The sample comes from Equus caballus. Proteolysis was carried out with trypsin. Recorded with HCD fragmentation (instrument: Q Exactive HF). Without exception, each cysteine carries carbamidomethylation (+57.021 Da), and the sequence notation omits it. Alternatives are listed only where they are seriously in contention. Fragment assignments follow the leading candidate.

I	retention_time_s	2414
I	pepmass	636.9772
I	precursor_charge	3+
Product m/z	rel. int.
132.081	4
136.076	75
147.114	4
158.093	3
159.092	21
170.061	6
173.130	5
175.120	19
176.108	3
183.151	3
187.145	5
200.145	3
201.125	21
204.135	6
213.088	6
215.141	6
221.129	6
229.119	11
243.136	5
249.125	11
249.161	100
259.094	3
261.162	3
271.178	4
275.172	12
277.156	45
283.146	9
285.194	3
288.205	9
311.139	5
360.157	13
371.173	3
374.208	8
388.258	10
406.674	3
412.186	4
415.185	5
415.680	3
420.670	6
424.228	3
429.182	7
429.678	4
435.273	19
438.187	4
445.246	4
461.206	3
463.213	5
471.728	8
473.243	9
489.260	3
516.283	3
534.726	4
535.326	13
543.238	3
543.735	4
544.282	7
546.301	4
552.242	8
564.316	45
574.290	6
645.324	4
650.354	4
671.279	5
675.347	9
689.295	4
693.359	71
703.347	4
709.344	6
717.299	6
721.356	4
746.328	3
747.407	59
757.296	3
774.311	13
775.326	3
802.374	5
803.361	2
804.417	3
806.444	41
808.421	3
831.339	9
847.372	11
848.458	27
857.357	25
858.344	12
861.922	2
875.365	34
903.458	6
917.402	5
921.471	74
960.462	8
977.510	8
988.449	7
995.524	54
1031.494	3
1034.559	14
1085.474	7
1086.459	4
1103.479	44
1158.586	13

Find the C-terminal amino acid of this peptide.
R = arginine.

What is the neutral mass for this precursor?
The neutral mass is 1907.910 Da, from (m/z − 1.00728) × 3.

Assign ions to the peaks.
y1-NH3: 158.09
imm. W: 159.09
y1: 175.12
int. TL-CO: 187.15
int. LD-CO: 201.13
int. TL: 215.14
int. LD: 229.12
int. LE: 243.14
int. EE: 259.09
int. FL: 261.16
y2-NH3: 271.18
y2: 288.21
b8-H2O^2: 429.18
b8-NH3^2: 429.68
y3: 435.27
b8^2: 438.19
b10-H2O^2: 543.24
b10-NH3^2: 543.74
y4-H2O: 546.30
b10^2: 552.24
y4: 564.32
y5-H2O: 675.35
y5: 693.36
b6: 717.30
b7-NH3: 757.30
y6: 806.44
a8: 847.37
b8-H2O: 857.36
b8-NH3: 858.34
y15^2: 861.92
b8: 875.37
y7-H2O: 903.46
y7: 921.47
a9: 960.46
b9: 988.45
y8: 1034.56
b10-H2O: 1085.47
b10-NH3: 1086.46
b10: 1103.48

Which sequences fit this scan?
#1 WDRDGSGTLDLEEFLR (confidence 99%)
Likely also present: IYFTPDFLAGK, 2+, precursor 636.34. Ions: y1 147.11, y2 204.14, y3 275.17, b2 277.16, y4 388.26, b3 424.23, y5 535.33, y6 650.35, y7 747.41, y8 848.46, y9 995.52, y10 1158.59